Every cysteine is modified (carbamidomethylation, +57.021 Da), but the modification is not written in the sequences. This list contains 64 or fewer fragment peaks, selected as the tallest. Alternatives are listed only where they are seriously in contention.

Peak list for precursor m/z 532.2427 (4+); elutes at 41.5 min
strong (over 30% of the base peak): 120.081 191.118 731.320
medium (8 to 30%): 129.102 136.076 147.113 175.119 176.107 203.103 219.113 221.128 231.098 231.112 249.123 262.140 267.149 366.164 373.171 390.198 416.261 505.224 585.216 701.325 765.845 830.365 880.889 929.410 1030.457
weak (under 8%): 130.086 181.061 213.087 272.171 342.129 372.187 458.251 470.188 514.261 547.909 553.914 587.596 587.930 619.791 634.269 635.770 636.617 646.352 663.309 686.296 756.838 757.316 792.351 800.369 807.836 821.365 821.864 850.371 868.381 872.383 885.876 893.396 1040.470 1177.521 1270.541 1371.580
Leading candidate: AFFTEEYVRDHPEDQDK (near certain, 99%)
Modifications: none
Theoretical neutral mass: 2124.9389 Da
Precursor error: +1.3 ppm
Intensity explained: 76%
Bonds covered: 13 of 16
From protein: Dedicator of cytokinesis protein 2 (DOCK2, Q92608)
Residues: 1549-1565
Taxon: Homo sapiens
Assigned peaks: 120.08 imm(F), 191.12 a2, 731.32 y6, 830.37 y13 2+, 880.89 y14 2+, 221.13 int FT-CO, 219.11 b2, 765.85 y12 2+, 366.16 y6 2+, 505.22 y4, 585.22 int PEDQD, 203.10 int TE-CO, 701.33 y11 2+, 373.17 y3-NH3, 147.11 y1, 129.10 y1-H2O, 249.12 int FT, 231.11 int FT-H2O, 262.14 y2, 390.20 y3, 231.10 int TE, 136.08 imm(Y), 634.27 y5, 587.93 y14 3+ isotope, 130.09 y1-NH3, 821.86 y13-H2O 2+ isotope, 868.38 y7, 587.60 y14 3+, 372.19 y3-H2O, 553.91 y13 3+, 821.37 y13-H2O 2+, 342.13 int PED, 213.09 int TE-H2O, 619.79 y10 2+, 636.62 y15 3+, 756.84 y12-H2O 2+, 470.19 int PEDQ, 872.38 y14-NH3 2+, 850.37 y7-H2O

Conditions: The sample derives from Homo sapiens. Peptides were produced with trypsin as the protease. The data were collected using HCD fragmentation.